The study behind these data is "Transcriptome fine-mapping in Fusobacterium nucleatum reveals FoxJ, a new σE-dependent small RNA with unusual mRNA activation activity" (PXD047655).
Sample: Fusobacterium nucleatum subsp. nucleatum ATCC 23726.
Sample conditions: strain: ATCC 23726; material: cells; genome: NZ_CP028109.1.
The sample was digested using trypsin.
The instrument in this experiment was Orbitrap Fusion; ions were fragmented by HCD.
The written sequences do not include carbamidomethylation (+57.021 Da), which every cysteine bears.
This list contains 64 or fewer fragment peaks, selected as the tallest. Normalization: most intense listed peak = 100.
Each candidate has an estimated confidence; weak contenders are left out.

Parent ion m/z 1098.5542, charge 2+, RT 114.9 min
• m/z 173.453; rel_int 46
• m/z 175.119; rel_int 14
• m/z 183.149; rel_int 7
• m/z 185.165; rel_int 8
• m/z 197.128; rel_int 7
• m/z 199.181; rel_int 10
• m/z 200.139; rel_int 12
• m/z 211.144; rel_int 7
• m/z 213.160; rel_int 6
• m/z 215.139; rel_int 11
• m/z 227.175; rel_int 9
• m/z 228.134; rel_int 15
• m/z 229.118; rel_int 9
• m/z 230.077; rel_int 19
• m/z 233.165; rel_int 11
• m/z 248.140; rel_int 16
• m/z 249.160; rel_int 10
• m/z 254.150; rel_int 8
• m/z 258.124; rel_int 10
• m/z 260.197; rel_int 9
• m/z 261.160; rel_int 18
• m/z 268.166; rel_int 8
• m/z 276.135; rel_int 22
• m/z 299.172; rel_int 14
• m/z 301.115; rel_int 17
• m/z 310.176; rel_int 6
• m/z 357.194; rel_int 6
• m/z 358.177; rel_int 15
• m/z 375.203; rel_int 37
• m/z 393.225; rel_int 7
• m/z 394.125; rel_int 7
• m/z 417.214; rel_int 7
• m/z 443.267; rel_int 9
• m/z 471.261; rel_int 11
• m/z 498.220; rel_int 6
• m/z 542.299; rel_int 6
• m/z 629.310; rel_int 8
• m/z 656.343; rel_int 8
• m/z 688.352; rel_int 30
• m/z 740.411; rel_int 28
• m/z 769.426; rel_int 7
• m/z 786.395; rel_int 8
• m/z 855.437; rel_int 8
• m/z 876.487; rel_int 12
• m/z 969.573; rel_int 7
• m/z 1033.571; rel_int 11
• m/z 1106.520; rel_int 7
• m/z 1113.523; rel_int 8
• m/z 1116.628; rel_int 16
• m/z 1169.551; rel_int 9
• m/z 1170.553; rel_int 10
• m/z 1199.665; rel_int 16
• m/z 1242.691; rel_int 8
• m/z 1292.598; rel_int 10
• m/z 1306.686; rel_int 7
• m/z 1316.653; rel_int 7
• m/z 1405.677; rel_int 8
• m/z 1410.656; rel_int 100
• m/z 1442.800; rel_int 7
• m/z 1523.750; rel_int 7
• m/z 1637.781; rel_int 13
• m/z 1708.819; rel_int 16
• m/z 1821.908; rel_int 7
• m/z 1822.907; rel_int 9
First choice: QFVIANIPAEEEDYAIAFR
Reliability: 99%
Modified residues: none | Elemental formula: C101H150N24O31 | Mass error: +1.8 ppm | Intensity explained: 51% | Bonds covered: 11 of 18 | Protein's organism: Fusobacterium nucleatum | Precursor neutral mass: 2195.094 Da
Annotated peaks:
- y1, 175.119
- y3, 393.225
- y6, 740.411
- y7, 855.437
- y9, 1113.523
- y12, 1410.656
- y13, 1523.750
- y14, 1637.781
- y15, 1708.819
- y16, 1821.908
- b2, 276.135
- b3, 375.203
- b2-H2O, 258.124
- b3-H2O, 357.194
- b3-NH3, 358.177
- b4-NH3, 471.261
- b5-NH3, 542.299
- b6-NH3, 656.343
- b7-NH3, 769.426
- a2, 248.140
- IP-CO internal, 183.149
- VI-CO internal, 185.165
- NI-CO internal, 200.139
- IP internal, 211.144
- VI internal, 213.160
- NI internal, 228.134
- IAN internal, 299.172
- y16 13C, 1822.907